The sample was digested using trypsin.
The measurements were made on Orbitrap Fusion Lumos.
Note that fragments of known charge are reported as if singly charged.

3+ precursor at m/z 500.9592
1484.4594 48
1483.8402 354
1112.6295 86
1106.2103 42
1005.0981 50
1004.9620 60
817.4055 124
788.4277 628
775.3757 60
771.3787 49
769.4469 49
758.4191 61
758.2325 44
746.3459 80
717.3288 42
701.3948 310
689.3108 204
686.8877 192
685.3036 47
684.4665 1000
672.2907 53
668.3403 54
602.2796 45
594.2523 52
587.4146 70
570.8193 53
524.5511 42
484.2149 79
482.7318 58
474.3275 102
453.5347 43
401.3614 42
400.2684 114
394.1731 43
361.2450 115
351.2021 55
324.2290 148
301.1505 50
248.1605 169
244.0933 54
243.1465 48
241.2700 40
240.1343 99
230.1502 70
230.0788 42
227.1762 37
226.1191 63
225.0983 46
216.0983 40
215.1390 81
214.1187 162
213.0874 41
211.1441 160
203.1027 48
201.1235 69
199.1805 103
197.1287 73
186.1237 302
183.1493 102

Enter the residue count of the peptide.
13 residues long.

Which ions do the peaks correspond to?
248.1605 (y2), 361.2450 (y3), 474.3275 (y4), 587.4146 (y5), 684.4665 (y6), 686.8877 (y12²⁺), 243.1465 (b2), 689.3108 (b6), 817.4055 (b7), 570.8193 (b10²⁺), 230.1502 (y2-H2O), 226.1191 (b2-NH3), 672.2907 (b6-NH3), 324.2290 (int. PLI)

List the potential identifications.
KNETSEKPLIITK
Estimated probability: 99%

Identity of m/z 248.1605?
m/z 248.1605 is identified as y2, representing the last 2 residues (TK), charge 1+.

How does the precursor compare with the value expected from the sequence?
Calculated m/z: 500.9592; error: -0.1 ppm.

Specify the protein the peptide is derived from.
SET domain-containing protein 3 (SET3, P36124), residues 622 to 634.

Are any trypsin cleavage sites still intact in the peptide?
After K1; 1 in total.